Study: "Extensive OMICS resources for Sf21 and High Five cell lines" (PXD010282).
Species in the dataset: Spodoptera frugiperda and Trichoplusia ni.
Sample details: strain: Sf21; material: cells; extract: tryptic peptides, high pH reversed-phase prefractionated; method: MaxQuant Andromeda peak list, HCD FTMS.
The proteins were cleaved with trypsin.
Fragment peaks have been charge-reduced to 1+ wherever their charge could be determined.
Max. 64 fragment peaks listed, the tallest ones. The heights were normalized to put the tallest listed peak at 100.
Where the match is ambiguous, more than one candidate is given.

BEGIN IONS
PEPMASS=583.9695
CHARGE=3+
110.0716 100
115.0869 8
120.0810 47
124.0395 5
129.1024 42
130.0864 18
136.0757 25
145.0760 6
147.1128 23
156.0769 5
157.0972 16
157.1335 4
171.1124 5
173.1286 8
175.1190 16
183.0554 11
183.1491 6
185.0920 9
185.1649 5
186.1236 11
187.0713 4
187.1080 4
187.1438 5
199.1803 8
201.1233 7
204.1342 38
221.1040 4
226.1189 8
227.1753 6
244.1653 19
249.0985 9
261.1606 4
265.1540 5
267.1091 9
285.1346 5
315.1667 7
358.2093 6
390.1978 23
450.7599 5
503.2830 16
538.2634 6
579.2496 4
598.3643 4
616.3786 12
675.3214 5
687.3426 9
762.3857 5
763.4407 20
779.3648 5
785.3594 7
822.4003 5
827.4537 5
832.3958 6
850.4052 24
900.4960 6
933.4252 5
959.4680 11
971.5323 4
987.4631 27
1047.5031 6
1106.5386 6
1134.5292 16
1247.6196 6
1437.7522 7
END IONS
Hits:
  SPQHESLAHFLIGEGK, almost certain
Precursor error: +1.2 ppm; Share of listed intensity explained: 74%; Measured neutral mass: 1748.887 Da
Ions assigned: 110.0716: immonium H | 120.0810: immonium F | 129.1024: y1-18 | 130.0864: y1-17 | 147.1128: y1 | 157.0972: a2 | 171.1124: int IG | 173.1286: int SL-28 | 185.0920: b2 | 186.1236: y2-18 | 187.0713: int GE | 187.1080: y2-17 | 199.1803: int LI-28 | 201.1233: int SL | 204.1342: y2 | 226.1189: int PQ | 227.1753: int LI | 249.0985: int HE-18 | 261.1606: int FL | 267.1091: int HE | 285.1346: int HF | 315.1667: y3-18 | 390.1978: y4 | 503.2830: y5 | 579.2496: b5 | 763.4407: y7 | 779.3648: b7 | 832.3958: b8-18 | 850.4052: b8 | 900.4960: y8 | 959.4680: a9 | 971.5323: y9 | 987.4631: b9 | 1106.5386: a10 | 1134.5292: b10 | 1247.6196: b11 | 1437.7522: y13